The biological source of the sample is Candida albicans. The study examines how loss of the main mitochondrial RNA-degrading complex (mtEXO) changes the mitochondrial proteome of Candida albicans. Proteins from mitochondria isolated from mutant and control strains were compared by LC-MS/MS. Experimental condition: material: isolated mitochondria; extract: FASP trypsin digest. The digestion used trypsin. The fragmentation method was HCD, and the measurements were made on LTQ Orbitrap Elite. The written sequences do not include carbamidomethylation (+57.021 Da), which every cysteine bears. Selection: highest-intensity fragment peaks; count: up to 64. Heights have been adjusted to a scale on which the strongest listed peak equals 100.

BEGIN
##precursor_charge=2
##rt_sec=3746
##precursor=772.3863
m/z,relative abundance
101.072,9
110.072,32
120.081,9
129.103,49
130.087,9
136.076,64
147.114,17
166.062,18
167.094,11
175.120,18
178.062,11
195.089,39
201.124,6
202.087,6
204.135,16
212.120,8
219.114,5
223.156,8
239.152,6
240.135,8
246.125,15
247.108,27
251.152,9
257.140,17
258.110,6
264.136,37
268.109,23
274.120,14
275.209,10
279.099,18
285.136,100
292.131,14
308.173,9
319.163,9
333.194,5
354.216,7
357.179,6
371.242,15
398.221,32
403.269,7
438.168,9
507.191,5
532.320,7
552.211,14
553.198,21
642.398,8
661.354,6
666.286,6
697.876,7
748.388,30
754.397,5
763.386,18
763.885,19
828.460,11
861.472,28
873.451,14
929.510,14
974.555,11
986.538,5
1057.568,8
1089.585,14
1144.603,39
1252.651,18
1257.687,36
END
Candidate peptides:
#1 QYYDILSEEQKK (prob. 0.99)
Molecular formula: C69H106N16O24 | Monoisotopic mass: 1542.7566 Da | Bonds covered: 9 of 11 | Residues whose order the peaks leave open: Q1-Y2
Assigned peaks:
a1: 101.072
y1-H2O: 129.103
y1-NH3: 130.087
imm(Y): 136.076
y1: 147.114
a2: 264.136
b2-H2O: 274.120
y2: 275.209
b2: 292.131
y3: 403.269
b3-NH3: 438.168
b4-H2O: 552.211
b4-NH3: 553.198
y5: 661.354
b5-NH3: 666.286
y6: 748.388
prec-H2O++: 763.386
prec-H2O++ 13C: 763.885
y7: 861.472
y8: 974.555
y9: 1089.585
y10: 1252.651
Probably mixed in: FHLSQTGEASIPVR (2+, m/z 771.41): y1 175.120, b2 285.136, y3 371.242, b3 398.221, y6 642.398, y8 828.460, y9 929.510, y10 1057.568, y11 1144.603, y12 1257.687